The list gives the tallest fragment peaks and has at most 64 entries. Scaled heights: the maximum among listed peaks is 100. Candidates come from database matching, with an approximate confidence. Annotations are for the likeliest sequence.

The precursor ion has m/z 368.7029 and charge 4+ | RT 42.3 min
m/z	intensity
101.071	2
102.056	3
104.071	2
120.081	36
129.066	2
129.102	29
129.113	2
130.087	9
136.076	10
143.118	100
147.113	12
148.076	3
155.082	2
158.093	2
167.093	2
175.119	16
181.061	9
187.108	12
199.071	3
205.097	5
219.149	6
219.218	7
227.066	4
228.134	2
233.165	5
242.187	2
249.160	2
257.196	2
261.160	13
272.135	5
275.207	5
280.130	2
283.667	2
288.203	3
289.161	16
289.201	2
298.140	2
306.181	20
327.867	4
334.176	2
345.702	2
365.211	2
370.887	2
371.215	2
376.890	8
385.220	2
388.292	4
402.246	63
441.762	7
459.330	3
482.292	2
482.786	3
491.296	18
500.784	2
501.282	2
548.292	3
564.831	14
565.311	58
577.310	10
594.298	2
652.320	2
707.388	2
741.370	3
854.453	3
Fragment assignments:
* 147.11 = y(1)
* 275.21 = y(2)
* 388.29 = y(3)
* 459.33 = y(4)
* 441.76 = y(7)++
* 491.30 = y(8)++
* 327.87 = y(8)+++
* 564.83 = y(9)++
* 376.89 = y(9)+++
* 129.10 = y(1)-H2O
* 130.09 = y(1)-NH3
* 257.20 = y(2)-H2O
* 482.29 = y(8)-H2O++
* 482.79 = y(8)-NH3++
* 227.07 = b(2)-H2O
* 102.06 = a(1)
* 101.07 = imm. Q
* 120.08 = imm. F
Peptide: EDVFVH(+57.02)QTAIKK (likely)

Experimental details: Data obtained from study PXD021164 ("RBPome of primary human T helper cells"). Organism of origin: Homo sapiens. The study maps RNA-binding proteins (the RBPome) of primary T helper cells by UV crosslinking followed by oligo-dT RNA interactome capture and orthogonal organic phase separation. This human RNA interactome capture subset compares UV-crosslinked with non-crosslinked CD4+ T cell blasts cultured under TH0 conditions from separate donors, plus one induced regulatory T cell sample. Sample conditions: material: CD4+ T helper cells (TH0 culture); treatment: UV crosslinking; extract: oligo-dT RNA interactome capture eluate, RNase treated. Digestion: trypsin. These are HCD spectra acquired on Q Exactive HF.